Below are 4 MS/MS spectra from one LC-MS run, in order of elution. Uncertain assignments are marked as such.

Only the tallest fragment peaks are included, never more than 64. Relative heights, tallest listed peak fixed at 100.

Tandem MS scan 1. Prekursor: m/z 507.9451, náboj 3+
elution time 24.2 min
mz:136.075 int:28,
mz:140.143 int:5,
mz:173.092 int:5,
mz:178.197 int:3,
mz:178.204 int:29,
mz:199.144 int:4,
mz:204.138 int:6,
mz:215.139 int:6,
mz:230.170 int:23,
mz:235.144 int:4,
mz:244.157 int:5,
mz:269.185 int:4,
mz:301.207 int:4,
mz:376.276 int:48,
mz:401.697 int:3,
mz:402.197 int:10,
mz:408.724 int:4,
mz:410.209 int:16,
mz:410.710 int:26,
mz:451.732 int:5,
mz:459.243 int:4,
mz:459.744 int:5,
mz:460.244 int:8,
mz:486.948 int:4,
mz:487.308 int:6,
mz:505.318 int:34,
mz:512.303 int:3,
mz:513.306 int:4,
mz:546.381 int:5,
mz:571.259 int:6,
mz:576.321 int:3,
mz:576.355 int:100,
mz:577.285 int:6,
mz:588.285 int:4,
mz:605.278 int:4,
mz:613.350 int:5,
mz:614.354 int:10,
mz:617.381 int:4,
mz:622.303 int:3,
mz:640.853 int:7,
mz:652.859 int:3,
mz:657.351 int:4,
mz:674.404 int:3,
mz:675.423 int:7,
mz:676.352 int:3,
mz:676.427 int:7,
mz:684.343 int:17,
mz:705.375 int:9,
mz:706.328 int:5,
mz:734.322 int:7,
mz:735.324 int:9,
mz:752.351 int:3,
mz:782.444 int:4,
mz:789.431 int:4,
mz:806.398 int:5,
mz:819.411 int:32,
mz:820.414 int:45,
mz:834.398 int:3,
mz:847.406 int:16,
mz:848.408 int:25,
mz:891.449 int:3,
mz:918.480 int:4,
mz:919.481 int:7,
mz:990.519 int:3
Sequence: LENRGNYVAEK[+229.1629] (prob. 99%)
Molecular formula: C63[13C]4H109N18[15N]O21; Share of listed intensity explained: 46%; Bond coverage: 5 of 10; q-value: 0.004; Observed mass: 1520.813 Da
Fragment ions:
| m/z | ion |
|---|---|
| 576.355 | y3 |
| 376.276 | y1 |
| 505.318 | y2 |
| 819.411 | a7 |
| 136.075 | imm. Y |
| 230.170 | whole tag |
| 684.343 | b6 |
| 847.406 | b7 |
| 675.423 | y4 |
| 215.139 | a2 |
| 487.308 | y2-H2O |
| 244.157 | y2-H2O 2+ |

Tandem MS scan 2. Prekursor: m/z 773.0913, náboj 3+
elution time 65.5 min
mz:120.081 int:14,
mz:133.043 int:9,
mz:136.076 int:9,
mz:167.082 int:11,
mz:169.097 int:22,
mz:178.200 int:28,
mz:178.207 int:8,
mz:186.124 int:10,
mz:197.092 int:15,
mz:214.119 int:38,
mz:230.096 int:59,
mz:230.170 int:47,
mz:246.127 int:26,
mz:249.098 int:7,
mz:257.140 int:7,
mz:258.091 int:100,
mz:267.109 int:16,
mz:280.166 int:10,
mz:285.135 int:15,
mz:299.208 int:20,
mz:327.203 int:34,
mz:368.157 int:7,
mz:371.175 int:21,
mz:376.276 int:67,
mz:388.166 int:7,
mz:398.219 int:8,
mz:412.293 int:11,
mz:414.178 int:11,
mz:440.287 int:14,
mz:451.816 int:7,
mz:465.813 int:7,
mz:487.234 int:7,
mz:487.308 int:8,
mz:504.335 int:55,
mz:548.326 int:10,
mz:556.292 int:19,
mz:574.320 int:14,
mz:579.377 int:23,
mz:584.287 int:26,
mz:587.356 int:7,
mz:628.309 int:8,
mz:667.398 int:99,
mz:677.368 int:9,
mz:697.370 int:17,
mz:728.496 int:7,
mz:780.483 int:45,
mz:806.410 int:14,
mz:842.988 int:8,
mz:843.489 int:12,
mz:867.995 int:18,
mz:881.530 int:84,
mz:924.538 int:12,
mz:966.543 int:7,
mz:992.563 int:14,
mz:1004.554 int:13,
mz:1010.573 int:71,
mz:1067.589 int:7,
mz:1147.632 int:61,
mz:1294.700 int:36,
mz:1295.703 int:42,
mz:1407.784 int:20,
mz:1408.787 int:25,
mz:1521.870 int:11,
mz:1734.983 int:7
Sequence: VNPC[+57.0215]IGGVILFHETLYQK[+229.1629] (prob. 99%)
Molecular formula: C104[13C]4H170N25[15N]O28S; Share of listed intensity explained: 76%; Bond coverage: 11 of 17; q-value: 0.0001; Observed mass: 2316.252 Da
Fragment ions:
| m/z | ion |
|---|---|
| 258.091 | int PC[+57.0215] |
| 667.398 | y3 |
| 881.530 | y5 |
| 1010.573 | y6 |
| 376.276 | y1 |
| 1147.632 | y7 |
| 230.096 | int PC[+57.0215]-CO |
| 504.335 | y2 |
| 230.170 | whole tag |
| 780.483 | y4 |
| 1295.703 | y8 isotope |
| 214.119 | b2 |
| 1294.700 | y8 |
| 327.203 | int IGGV |
| 584.287 | b5 |
| 1408.787 | y9 isotope |
| 371.175 | int PC[+57.0215]I |
| 1407.784 | y9 |
| 556.292 | a5 |
| 267.109 | int HE |
| 285.135 | int FH |
| 197.092 | b2-NH3 |
| 120.081 | imm. F |
| 574.320 | y7 2+ |
| 992.563 | y6-H2O |
| 414.178 | int FHE |
| 186.124 | a2 |
| 133.043 | imm. C(cam) |
| 136.076 | imm. Y |
| 487.308 | y2-NH3 |
| 398.219 | int LFH |
| 368.157 | int HET |
| 388.166 | int C[+57.0215]IGG |
| 257.140 | int FH-CO |
| 249.098 | int HE-H2O |

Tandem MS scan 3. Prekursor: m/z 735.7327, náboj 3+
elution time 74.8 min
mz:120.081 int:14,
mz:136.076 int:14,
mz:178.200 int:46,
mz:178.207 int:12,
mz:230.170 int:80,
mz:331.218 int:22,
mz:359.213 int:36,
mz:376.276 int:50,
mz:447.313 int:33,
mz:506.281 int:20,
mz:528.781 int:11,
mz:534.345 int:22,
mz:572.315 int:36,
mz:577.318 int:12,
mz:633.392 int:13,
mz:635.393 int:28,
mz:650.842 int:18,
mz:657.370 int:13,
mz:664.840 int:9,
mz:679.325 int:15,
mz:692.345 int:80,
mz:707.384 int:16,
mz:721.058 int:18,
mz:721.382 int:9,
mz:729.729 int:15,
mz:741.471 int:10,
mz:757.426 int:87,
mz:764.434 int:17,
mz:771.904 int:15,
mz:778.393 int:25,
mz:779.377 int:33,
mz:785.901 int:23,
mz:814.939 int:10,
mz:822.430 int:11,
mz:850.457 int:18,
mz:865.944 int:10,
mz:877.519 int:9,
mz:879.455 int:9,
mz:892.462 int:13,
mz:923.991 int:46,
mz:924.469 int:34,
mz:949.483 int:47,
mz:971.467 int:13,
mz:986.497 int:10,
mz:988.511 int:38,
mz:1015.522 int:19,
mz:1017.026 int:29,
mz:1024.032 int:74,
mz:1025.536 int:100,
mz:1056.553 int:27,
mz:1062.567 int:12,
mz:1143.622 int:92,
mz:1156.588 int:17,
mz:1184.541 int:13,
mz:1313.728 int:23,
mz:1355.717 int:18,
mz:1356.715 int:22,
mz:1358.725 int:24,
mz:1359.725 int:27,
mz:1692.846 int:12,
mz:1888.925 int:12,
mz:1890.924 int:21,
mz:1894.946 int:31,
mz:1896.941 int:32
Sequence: no peptide assigned
Observed mass: 2204.176 Da

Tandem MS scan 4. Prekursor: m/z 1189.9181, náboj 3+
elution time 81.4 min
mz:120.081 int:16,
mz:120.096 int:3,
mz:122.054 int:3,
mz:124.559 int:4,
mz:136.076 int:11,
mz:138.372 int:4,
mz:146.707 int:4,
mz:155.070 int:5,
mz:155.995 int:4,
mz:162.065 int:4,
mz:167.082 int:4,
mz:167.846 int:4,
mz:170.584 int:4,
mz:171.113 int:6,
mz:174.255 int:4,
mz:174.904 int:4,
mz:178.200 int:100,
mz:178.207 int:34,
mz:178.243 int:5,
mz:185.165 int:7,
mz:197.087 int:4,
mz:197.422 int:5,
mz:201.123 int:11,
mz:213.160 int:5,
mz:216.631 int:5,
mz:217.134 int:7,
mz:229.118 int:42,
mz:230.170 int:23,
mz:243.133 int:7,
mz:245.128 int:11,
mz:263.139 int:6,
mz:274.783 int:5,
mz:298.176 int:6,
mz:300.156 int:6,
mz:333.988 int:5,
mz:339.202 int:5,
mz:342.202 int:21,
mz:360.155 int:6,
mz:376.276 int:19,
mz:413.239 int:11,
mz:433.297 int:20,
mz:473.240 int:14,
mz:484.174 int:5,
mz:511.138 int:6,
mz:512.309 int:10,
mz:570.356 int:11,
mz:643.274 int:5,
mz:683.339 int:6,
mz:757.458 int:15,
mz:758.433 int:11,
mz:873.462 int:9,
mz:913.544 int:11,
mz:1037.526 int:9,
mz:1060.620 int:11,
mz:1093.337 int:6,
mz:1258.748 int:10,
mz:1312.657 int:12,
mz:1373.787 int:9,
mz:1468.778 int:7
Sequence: VEIVAINDPFIDLNYMVYM[+15.9949]FQYDSTHGK[+229.1629] (prob. 60%) / VEIVAINDPFIDLNYM[+15.9949]VYMFQYDSTHGK[+229.1629] (prob. 25%)
Positional isomers that this scan does not fully resolve.
Observed mass: 3566.732 Da
Fragment ions under the best match:
| m/z | ion |
|---|---|
| 229.118 | b2 |
| 230.170 | whole tag |
| 342.202 | b3 |
| 433.297 | y2 |
| 376.276 | y1 |
| 120.081 | imm. F |
| 473.240 | int DPFI |
| 201.123 | a2 |
| 413.239 | int EIVA |
| 570.356 | y3 |
| 136.076 | imm. Y |
| 758.433 | y5 |
| 512.309 | b5 |
| 873.462 | y6 |
| 360.155 | int DPF |

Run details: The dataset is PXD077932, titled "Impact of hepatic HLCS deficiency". The sample was sourced from Mus musculus. Sample conditions: run type: fraction series; material: liver; genotype: Hlcs floxed; time: 24 h fasted; tmt mix: eGFP-injected control and iCre-injected Hlcs liver knockout; fraction: 8. The proteins had been digested by trypsin. The fragmentation method was HCD, and the measurements were made on Orbitrap Fusion Lumos.